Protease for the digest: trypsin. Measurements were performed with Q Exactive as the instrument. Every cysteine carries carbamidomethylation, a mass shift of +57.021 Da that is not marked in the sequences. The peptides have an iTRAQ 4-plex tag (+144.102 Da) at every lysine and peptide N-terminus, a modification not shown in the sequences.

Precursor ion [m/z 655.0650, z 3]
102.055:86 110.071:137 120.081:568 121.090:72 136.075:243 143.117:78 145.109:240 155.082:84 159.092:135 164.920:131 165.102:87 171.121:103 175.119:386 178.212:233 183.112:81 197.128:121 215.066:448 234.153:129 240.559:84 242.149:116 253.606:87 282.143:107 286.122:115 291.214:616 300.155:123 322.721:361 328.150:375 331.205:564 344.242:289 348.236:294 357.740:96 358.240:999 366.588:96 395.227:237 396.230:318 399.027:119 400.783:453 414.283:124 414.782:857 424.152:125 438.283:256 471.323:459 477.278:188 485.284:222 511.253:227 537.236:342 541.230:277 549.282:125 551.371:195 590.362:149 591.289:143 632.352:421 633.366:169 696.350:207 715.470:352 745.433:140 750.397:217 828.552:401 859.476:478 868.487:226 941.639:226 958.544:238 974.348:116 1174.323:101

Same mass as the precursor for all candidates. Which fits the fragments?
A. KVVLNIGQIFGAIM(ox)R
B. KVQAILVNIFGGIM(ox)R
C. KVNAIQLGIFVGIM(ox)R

(B)
Matching the b and y ions to the spectrum gives 1 for A, 10 for B and 1 for C.

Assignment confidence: secure, 99%
Identified fragments:
| m/z | ion |
|---|---|
| 120.081 | immonium F |
| 145.109 | whole tag |
| 175.119 | y1 |
| 322.721 | b3++ |
| 358.240 | b4++ |
| 414.782 | b5++ |
| 471.323 | b6++ |
| 485.284 | y5-CH4SO |
| 549.282 | y5 |
| 632.352 | y6-CH4SO |
| 696.350 | y6 |
| 715.470 | b4 |
| 745.433 | y7-CH4SO |
| 828.552 | b5 |
| 859.476 | y8-CH4SO |
| 941.639 | b6 |
| 958.544 | y9-CH4SO |